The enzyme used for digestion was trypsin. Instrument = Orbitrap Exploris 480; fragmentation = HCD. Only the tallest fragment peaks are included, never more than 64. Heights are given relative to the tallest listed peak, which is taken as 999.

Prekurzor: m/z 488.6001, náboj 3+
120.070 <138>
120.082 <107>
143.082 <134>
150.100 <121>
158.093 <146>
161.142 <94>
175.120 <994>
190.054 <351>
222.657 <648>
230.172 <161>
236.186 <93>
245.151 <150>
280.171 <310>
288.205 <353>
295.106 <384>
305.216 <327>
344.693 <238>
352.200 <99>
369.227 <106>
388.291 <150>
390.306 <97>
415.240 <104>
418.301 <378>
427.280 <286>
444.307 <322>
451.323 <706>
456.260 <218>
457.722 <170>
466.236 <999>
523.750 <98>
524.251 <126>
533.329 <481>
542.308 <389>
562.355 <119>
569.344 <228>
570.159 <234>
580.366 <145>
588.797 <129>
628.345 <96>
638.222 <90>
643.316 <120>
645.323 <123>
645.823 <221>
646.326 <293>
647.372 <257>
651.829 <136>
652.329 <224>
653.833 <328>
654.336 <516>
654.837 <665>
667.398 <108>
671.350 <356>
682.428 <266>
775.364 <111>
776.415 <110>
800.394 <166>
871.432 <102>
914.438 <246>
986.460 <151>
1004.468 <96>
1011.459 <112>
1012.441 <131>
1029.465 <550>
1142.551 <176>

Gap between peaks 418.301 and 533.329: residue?
That is a gap of 115.028, so it matches aspartate (D) (residue mass 115.027).

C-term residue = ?
Arginine [R].

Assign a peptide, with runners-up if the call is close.
(tmtpro)-LDNEEDRLR, probability 99%

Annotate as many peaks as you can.
158.09 y1-NH3, 175.12 y1, 222.66 y3++, 280.17 y4++, 288.21 y2, 305.22 tag ion, 344.69 y5++, 390.31 a1, 418.30 b1, 427.28 y3-NH3, 444.31 y3, 457.72 y7-NH3++, 466.24 y7++, 523.75 y8++, 524.25 y8++ isotope, 533.33 b2, 542.31 y4-NH3, 588.80 b7++, 647.37 b3, 671.35 y5-NH3, 776.42 b4, 800.39 y6-NH3, 914.44 y7-NH3, 1029.47 y8-NH3